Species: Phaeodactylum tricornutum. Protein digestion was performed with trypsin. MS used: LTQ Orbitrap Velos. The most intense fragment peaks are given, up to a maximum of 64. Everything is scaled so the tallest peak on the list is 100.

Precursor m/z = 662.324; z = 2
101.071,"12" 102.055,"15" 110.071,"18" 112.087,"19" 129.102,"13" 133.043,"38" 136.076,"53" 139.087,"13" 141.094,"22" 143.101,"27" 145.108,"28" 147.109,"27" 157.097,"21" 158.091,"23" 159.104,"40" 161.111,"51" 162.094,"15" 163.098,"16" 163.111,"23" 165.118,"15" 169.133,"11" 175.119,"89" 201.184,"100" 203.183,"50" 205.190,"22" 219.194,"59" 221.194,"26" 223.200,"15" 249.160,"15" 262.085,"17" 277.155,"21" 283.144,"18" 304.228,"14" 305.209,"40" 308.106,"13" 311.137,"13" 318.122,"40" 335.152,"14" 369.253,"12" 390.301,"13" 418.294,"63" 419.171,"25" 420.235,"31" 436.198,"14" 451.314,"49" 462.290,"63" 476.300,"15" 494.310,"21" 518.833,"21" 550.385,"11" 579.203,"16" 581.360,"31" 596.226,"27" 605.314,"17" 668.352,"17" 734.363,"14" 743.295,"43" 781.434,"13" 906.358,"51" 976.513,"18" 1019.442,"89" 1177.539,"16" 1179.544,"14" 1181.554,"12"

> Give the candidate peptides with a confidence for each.
#1 (+304.21)-LYFC(+57.02)TC(+57.02)R [99%]

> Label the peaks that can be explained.
immonium R-NH3 at 112.09, immonium C(cam) at 133.04, immonium Y at 136.08, y1-NH3 at 158.09, y1 at 175.12, y2-NH3 at 318.12, y2 at 335.15, a1 at 390.30, b1 at 418.29, y3-NH3 at 419.17, y3 at 436.20, y4-NH3 at 579.20, b2 at 581.36, y4 at 596.23, y5 at 743.30, y6 at 906.36

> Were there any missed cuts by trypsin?
No.

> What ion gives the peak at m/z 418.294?
Ion b1 is the peak at m/z 418.294: the first residue (L), charge 1+.

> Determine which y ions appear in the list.
y1, y2, y3, y4, y5 and y6.

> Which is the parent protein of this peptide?
Translation initiation factor IF2/IF5 domain-containing protein (PTTT1_LOCUS12413, A0A8J9S1U7), residues 134 to 140.